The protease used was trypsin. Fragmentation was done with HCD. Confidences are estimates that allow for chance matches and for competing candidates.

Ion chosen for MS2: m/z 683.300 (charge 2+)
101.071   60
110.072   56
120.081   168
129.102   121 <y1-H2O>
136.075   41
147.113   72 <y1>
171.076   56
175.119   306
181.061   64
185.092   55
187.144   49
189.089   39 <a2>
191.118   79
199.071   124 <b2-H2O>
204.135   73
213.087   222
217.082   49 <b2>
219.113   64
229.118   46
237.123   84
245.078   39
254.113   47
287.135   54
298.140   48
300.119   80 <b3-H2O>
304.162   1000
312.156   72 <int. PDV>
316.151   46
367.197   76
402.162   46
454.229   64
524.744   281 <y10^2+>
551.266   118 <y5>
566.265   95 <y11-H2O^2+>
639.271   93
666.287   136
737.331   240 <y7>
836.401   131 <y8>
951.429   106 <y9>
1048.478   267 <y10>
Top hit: ESTPDVADSSTEK - 0.90
Elemental formula: C54H88N14O27
Calculated monoisotopic mass: 1364.5943 Da
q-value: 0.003
Measured neutral mass: 1364.585 Da
Residues whose order the peaks leave open: E1-S2, A7-D8, S9-E12